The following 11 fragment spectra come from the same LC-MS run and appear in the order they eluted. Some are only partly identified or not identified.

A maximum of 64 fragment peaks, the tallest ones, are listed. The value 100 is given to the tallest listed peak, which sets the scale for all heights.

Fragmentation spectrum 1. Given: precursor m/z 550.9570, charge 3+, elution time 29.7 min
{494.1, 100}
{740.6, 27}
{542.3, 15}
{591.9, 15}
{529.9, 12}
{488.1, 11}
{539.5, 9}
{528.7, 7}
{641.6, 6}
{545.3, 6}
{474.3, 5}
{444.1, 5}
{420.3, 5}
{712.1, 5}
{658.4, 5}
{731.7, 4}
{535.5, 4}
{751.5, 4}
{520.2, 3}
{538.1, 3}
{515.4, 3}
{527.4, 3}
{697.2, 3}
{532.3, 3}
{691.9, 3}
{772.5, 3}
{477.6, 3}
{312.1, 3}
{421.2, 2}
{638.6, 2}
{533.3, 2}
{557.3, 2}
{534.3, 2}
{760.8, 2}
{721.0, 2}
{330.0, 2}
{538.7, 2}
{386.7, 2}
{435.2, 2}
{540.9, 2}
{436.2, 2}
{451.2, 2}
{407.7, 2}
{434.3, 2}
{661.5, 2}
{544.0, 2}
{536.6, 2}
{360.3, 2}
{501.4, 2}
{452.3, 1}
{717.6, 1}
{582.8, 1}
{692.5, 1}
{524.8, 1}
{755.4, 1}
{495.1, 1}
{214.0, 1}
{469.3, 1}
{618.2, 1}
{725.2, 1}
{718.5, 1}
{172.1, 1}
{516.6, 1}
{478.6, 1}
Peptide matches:
  GNPTVEVDLH(+57.02)TAKGR | 65%
Annotation: 532.3 is y5; 420.3 is y7(2+) +LH(+57.02); 527.4 is y9(2+) +VD; 591.9 is y10(2+) +E; 641.6 is y11(2+) +V; 691.9 is y12(2+) +T; 740.6 is y13(2+) +P; 494.1 is y13(3+); 488.1 is y13-H2O(3+)

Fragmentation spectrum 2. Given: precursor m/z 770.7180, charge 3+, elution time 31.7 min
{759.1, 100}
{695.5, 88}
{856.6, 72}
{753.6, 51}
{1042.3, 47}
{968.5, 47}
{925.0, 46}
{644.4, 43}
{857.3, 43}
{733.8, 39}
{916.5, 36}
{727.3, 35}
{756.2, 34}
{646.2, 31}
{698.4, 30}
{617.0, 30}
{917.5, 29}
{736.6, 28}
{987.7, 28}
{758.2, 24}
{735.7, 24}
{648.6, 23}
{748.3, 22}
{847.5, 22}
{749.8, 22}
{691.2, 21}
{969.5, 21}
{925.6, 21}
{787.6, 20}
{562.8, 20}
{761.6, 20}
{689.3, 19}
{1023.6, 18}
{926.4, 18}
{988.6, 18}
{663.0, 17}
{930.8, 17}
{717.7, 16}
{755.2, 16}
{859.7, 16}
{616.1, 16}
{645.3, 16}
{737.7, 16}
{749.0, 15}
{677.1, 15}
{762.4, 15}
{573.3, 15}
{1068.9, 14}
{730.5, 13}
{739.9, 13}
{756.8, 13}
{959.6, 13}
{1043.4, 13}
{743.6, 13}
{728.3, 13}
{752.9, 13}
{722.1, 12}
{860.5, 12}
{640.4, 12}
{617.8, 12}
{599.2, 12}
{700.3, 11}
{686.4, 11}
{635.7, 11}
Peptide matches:
  LNFSHGTHEYHAETIK(+57.02)NVR | 70%
Annotation: 573.3 is y4; 686.4 is y5 +I; 787.6 is y6 +T; 916.5 is y7 +E; 987.7 is y8 +A; 562.8 is y9(2+) +H; 644.4 is y10(2+) +Y; 856.6 is y14(2+); 925.0 is y15(2+) +H; 968.5 is y16(2+) +S; 646.2 is y16(3+); 1042.3 is y17(2+) +F; 599.2 is b5; 1023.6 is b9; 762.4 is b13(2+); 988.6 is y8 iso1

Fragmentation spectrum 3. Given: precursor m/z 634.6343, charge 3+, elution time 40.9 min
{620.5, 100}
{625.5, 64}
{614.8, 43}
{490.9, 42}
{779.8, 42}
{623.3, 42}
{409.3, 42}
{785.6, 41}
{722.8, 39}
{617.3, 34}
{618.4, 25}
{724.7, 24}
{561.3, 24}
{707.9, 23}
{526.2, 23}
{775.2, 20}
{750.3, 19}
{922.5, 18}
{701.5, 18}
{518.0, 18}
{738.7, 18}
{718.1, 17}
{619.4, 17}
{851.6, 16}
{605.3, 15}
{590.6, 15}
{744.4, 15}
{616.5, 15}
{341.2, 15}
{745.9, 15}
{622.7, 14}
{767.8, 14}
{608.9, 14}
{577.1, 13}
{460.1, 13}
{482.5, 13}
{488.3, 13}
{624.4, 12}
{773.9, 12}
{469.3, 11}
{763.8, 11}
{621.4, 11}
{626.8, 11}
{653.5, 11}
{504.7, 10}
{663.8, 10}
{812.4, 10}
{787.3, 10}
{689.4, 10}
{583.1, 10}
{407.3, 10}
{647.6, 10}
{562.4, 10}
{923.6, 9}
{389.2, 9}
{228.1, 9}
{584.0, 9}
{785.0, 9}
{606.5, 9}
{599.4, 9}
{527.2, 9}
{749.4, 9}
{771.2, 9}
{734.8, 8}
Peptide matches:
  HAHGDQYK(+43.01)ATDFVVDR | 30%
  (+43.01)-HAHGDQYKATDFVVDR | 5%
The site of the modification is ambiguous.
Annotation (top candidate): 389.2 is y3 +VDR; 488.3 is y4 +V; 851.6 is y7 +TDF; 922.5 is y8 +A; 490.9 is b8(2+); 526.2 is b9(2+) +A; 707.9 is b12(2+) +TDF; 625.5 is b11-H2O(2+); 750.3 is y6 or y12(2+); 923.6 is y8 iso1

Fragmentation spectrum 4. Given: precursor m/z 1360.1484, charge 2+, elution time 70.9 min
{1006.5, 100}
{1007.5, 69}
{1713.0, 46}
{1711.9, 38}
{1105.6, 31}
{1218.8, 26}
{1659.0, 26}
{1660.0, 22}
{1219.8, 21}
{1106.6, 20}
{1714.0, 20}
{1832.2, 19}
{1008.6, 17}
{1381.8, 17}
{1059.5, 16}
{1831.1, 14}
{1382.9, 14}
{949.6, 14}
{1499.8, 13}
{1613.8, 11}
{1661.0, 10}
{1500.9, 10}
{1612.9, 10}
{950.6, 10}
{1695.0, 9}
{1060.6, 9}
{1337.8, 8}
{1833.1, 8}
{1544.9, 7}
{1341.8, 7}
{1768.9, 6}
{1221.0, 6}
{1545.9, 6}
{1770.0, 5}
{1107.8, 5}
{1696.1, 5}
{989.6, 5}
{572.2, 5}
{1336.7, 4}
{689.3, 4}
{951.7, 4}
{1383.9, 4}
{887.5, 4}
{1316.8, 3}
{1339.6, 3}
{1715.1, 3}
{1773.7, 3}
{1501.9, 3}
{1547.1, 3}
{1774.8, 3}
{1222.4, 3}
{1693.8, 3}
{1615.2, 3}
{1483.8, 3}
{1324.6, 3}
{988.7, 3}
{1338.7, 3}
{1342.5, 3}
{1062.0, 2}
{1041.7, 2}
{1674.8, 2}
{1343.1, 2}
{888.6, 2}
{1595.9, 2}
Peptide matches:
  AKVTGDEWGDNYYLVGPYTEQGVR isolated at M+2 | 99%
Cleavages seen: 9 of 23
Annotation: 689.3 is y6; 949.6 is y8 +PY; 1006.5 is y9 +G; 1105.6 is y10 +V; 1218.8 is y11 +L; 1381.8 is y12 +Y; 1544.9 is y13 +Y; 1659.0 is y14 +N; 1831.1 is y16 +GD; 887.5 is b8; 1059.5 is b10 +GD; 1336.7 is b12 +NY; 1499.8 is b13 +Y; 1612.9 is b14 +L; 1711.9 is b15 +V; 1768.9 is b16 +G; 988.7 is y9-H2O; 989.6 is y9-NH3; 1595.9 is b14-NH3; 1693.8 is b15-H2O; 1695.0 is b15-NH3; 888.6 is b8 iso1; 950.6 is y8 iso1; 1007.5 is y9 iso1; 1060.6 is b10 iso1; 1106.6 is y10 iso1; 1219.8 is y11 iso1; 1382.9 is y12 iso1; 1500.9 is b13 iso1; 1545.9 is y13 iso1; 1613.8 is b14 iso1; 1660.0 is y14 iso1; 1696.1 is b15-NH3 iso1; 1713.0 is b15 iso1; 1770.0 is b16 iso1; 1832.2 is y16 iso1

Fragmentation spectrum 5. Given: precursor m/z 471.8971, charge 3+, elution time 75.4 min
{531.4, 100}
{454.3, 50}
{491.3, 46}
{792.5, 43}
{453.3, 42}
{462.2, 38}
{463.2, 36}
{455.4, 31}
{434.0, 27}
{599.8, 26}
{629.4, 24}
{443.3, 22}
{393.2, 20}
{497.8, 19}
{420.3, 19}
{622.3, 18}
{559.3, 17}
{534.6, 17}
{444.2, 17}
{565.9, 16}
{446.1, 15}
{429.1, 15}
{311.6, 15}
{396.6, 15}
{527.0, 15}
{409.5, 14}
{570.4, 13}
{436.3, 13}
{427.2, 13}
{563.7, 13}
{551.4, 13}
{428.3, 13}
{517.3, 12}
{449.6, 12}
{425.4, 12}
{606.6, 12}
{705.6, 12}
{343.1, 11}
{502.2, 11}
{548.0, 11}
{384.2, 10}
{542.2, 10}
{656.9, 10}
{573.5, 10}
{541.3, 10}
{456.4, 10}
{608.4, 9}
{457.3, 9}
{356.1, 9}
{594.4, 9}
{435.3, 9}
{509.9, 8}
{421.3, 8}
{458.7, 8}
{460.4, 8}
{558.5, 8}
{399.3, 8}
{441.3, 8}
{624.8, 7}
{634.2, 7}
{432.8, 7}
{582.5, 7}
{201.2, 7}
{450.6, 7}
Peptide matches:
  VVDLMAYMASK(+57.02)E | 65%
  VVDLMAYMASKE(+57.02) | 5%
The site of the modification is ambiguous.
Annotation (top candidate): 420.3 is y3 +SK(+57.02)E; 491.3 is y4 +A; 622.3 is y5 +M; 393.2 is y6(2+) +Y; 608.4 is y10(2+); 427.2 is b4; 558.5 is b5 +M; 629.4 is b6 +A; 792.5 is b7 +Y; 462.2 is b8(2+) +M; 497.8 is b9(2+) +A; 634.2 is b11(2+) +SK(+57.02); 453.3 is b8-H2O(2+); 624.8 is b11-H2O(2+); 399.3 is a4

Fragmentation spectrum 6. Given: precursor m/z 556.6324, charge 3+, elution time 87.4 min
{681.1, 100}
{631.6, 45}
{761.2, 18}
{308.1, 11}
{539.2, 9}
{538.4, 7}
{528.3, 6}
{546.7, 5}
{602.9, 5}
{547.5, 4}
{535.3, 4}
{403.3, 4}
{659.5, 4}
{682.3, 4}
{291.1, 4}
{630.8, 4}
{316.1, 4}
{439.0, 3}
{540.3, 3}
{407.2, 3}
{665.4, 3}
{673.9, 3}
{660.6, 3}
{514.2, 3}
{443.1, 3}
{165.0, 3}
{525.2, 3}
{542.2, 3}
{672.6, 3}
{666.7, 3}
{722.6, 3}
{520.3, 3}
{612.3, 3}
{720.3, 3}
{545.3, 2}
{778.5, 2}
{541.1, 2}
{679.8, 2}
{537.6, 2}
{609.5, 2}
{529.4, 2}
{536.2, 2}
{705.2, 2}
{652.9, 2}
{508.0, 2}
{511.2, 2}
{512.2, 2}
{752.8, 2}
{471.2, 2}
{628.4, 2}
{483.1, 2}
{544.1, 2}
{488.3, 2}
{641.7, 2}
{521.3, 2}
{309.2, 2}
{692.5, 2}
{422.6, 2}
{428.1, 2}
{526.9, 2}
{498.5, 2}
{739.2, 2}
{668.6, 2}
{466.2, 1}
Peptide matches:
  FC(+57.02)VGLQK(+57.02)IEEIFK | 65%
Annotation: 665.4 is y5; 778.5 is y6 +I; 602.9 is y9(2+) +LQK(+57.02); 681.1 is y11(2+) +VG; 761.2 is y12(2+) +C(+57.02); 308.1 is b2 +FC(+57.02); 705.2 is b6; 631.6 is y10(2+) or b10(2+)

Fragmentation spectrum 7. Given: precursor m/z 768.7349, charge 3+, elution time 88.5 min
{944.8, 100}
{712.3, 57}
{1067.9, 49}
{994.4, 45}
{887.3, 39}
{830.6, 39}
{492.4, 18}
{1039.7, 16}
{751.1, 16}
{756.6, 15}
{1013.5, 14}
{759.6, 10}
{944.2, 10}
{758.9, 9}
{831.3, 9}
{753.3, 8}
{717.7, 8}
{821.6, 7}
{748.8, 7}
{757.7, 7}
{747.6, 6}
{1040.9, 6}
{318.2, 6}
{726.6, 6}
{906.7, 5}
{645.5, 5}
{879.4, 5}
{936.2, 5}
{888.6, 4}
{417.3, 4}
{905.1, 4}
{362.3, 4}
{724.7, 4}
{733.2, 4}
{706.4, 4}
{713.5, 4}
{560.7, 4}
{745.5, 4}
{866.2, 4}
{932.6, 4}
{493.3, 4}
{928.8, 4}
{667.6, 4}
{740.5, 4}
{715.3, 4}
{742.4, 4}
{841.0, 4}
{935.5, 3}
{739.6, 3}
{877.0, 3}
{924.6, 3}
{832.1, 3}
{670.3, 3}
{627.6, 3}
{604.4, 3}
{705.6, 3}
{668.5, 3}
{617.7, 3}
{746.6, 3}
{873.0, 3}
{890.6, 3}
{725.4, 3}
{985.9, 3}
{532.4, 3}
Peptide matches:
  AVFVDLEPTVIDEIRN(+0.98)GPYR | 90%
Precursor mass error: +1.3 ppm
Cleavages seen: 6 of 19
Annotation: 492.4 is y4; 830.6 is y14(2+); 887.3 is y15(2+) +L; 944.8 is y16(2+) +D; 994.4 is y17(2+) +V; 1067.9 is y18(2+) +F; 712.3 is y18(3+); 318.2 is b3 +AVF; 493.3 is y4 iso1

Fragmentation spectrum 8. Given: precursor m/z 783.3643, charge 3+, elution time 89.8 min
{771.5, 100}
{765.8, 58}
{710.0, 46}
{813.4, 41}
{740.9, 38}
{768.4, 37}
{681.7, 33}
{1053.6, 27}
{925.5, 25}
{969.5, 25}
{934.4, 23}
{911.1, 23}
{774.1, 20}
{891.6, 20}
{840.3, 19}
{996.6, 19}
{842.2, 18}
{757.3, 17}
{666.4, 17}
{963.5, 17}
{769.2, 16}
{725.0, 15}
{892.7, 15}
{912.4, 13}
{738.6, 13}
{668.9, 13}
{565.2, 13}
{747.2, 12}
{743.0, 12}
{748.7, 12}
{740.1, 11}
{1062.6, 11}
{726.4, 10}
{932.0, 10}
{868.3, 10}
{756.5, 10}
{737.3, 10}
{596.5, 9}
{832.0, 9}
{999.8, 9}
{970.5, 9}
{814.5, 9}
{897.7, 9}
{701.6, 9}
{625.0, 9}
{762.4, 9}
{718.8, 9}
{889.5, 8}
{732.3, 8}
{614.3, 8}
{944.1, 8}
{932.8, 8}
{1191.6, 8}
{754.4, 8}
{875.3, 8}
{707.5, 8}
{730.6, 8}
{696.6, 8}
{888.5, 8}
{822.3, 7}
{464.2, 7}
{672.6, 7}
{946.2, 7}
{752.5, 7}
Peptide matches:
  WGEAGAEYVVESTGVFTTM(+57.02)EK | 35%
  WGEAGAEYVVESTGVFTTME(+57.02)K | 25%
  WGEAGAEYVVESTGVFTTMEK(+57.02) | 10%
The site of the modification is ambiguous.
Annotation (top candidate): 464.2 is y3 +M(+57.02)EK; 565.2 is y4 +T; 666.4 is y5 +T; 813.4 is y6 +F; 912.4 is y7 +V; 969.5 is y8 +G; 743.0 is y13(2+); 963.5 is b9; 1062.6 is b10 +V; 1191.6 is b11 +E; 596.5 is b11(2+); 718.8 is b14(2+) +STG; 768.4 is b15(2+) +V; 842.2 is b16(2+) +F; 681.7 is b13-H2O(2+); 710.0 is b14-H2O(2+); 814.5 is y6 iso1; 970.5 is y8 iso1

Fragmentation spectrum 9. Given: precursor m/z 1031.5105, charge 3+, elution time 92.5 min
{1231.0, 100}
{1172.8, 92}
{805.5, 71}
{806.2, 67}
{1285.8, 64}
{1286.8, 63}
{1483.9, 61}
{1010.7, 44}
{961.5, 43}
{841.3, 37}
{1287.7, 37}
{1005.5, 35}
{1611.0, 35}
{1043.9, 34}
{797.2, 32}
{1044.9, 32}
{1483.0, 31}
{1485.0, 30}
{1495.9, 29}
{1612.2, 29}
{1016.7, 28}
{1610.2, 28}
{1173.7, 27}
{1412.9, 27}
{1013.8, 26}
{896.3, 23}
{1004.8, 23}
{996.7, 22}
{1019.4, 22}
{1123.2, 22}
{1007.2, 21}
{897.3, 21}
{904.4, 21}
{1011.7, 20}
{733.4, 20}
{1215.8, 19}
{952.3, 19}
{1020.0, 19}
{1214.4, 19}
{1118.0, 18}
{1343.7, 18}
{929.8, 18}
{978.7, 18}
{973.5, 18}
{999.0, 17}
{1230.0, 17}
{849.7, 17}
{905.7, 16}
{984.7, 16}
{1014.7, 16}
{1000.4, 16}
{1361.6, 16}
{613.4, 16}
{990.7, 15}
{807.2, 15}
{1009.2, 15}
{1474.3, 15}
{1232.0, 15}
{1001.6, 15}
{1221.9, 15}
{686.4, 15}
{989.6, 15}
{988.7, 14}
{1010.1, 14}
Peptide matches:
  YGKDATN(+0.98)VGDEGGFAPNILENNEALELLK | 40%
  YGKDATNVGDEGGFAPN(+0.98)ILENNEALELLK | 20%
  YGKDATNVGDEGGFAPNILENNEALELLK isolated at M+1 | 10%
Annotation (top candidate): 929.8 is y8; 1043.9 is y9 +N; 1172.8 is y10 +E; 1285.8 is y11 +L; 1610.2 is y14 +PNI; 805.5 is y14(2+); 841.3 is y15(2+) +A; 1412.9 is b14; 1483.9 is b15 +A; 1004.8 is b10-H2O; 1016.7 is b20-H2O(2+); 1231.0 is b24-H2O(2+); 1173.7 is y10 iso1; 1286.8 is y11 iso1; 1485.0 is b15 iso1

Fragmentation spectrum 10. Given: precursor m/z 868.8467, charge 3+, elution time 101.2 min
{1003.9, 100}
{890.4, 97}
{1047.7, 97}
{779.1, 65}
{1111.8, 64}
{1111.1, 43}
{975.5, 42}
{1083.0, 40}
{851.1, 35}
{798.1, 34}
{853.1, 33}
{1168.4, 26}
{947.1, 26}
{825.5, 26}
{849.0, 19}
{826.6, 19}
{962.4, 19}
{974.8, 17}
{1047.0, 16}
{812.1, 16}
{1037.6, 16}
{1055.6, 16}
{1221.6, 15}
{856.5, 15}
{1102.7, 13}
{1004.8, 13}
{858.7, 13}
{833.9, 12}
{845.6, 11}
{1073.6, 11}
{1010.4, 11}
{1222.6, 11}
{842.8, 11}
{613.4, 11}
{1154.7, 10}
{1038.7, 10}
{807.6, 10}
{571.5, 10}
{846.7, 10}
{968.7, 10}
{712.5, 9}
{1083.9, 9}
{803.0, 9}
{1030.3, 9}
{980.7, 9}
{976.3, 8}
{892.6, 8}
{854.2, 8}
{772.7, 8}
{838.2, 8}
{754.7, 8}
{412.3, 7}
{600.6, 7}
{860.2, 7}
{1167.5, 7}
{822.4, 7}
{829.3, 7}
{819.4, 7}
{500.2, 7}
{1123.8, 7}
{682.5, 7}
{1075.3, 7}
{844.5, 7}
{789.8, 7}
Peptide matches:
  VAVLGASGGIGQPLSLLLK(+58.01)NSPLVSR | 35%
Annotation: 571.5 is y5; 772.7 is y7 +NS; 500.2 is y13(3+); 798.1 is y14(2+) +P; 890.4 is y16(2+) +GQ; 947.1 is y17(2+) +I; 975.5 is y18(2+) +G; 1003.9 is y19(2+) +G; 1047.7 is y20(2+) +S; 1083.0 is y21(2+) +A; 1111.8 is y22(2+) +G; 1168.4 is y23(2+) +L; 779.1 is y23(3+); 712.5 is b9; 825.5 is b10 +I; 1010.4 is b12 +GQ; 412.3 is a5

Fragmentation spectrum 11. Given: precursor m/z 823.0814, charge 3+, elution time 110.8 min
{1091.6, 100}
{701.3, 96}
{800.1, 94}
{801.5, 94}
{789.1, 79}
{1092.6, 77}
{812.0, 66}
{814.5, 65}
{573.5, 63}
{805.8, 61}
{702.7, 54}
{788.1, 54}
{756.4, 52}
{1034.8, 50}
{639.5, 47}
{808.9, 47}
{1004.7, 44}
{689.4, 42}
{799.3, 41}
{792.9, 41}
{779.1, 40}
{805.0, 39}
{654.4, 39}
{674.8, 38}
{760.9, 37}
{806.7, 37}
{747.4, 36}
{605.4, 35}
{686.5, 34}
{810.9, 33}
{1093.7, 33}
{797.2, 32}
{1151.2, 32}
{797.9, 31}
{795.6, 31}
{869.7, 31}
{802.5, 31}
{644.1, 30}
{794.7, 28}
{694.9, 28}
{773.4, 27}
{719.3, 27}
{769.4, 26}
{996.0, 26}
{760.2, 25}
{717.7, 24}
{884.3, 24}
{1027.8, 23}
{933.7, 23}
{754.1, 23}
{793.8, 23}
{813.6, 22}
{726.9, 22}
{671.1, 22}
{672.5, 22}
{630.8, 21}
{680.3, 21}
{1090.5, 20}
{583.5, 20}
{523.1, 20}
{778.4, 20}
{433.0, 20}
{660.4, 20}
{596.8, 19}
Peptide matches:
  APN(+0.98)DFNLKDFNVGGYIQAVLDR | 70%
  APNDFN(+0.98)LKDFNVGGYIQAVLDR | 15%
The site of the modification is ambiguous.
Annotation (top candidate): 573.5 is y5; 701.3 is y6 +Q; 814.5 is y7 +I; 1034.8 is y9 +GY; 1091.6 is y10 +G; 726.9 is y13(2+) +FNV; 660.4 is b6; 773.4 is b7 +L; 639.5 is b11(2+); 884.3 is b16(2+); 717.7 is b13(2+) or y13-H2O(2+)

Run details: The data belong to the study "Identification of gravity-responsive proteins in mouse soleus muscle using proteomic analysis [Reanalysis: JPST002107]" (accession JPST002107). The sample was obtained from Mus musculus. For digestion, trypsin was used. Note that the data were acquired on LTQ Orbitrap Elite with CID fragmentation. MS2 resolution: low (0.5 m/z tolerance).